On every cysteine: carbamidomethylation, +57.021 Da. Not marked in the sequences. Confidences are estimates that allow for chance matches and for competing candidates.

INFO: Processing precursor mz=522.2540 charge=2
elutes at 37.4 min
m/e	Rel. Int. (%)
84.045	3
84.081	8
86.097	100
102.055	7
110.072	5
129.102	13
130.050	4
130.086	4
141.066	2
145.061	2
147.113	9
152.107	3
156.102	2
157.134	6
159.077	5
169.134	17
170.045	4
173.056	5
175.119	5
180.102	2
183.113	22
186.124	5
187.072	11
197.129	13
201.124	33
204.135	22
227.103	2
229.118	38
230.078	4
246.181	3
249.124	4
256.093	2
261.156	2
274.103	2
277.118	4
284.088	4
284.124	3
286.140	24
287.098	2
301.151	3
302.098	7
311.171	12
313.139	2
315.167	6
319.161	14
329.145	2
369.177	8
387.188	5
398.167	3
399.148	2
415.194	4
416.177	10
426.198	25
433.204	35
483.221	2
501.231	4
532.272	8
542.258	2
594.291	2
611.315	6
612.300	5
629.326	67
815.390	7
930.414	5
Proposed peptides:
1. LDGEPVNDGK: very high
Mass error: +0.3 ppm
Share of listed intensity explained: 84%
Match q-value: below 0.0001
Neutral mass: 1042.493 Da
Order not shown by the fragments: none
Peak labels:
* 86.097 = Imm-L/I
* 629.326 = y6
* 229.118 = b2
* 433.204 = y4
* 201.124 = a2
* 426.198 = PVND internal
* 286.140 = b3
* 204.135 = y2
* 169.134 = PV-CO internal
* 319.161 = y3
* 129.102 = y1-H2O
* 197.129 = PV internal
* 311.171 = PVN internal
* 187.072 = GE internal
* 416.177 = y4-NH3
* 147.113 = y1
* 84.081 = Imm-K-NH3
* 532.272 = y5
* 102.055 = Imm-E
* 302.098 = DGE internal
* 815.390 = y8
* 315.167 = y6(2+)
* 612.300 = y6-NH3
* 173.056 = DG internal
* 159.077 = GE-CO internal
* 186.124 = y2-H2O
* 930.414 = y9
* 230.078 = ND internal
* 130.086 = y1-NH3
* 284.088 = DGE-H2O internal
* 415.194 = y4-H2O
* 84.045 = Imm-E-H2O
* 301.151 = y3-H2O
* 284.124 = GEP internal
* 227.103 = EP internal
* 483.221 = PVNDG internal
* 287.098 = NDG internal
* 145.061 = DG-CO internal
* 399.148 = DGEP internal
* 329.145 = VND internal

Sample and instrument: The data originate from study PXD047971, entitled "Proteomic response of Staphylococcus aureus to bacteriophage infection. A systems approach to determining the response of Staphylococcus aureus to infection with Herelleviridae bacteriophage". The sample under study is from Staphylococcus aureus. Conditions of this sample: strain: SA191REV (sequence type 239); material: cells; medium: LB. Protein cleavage by trypsin. Instrument: Q Exactive HF.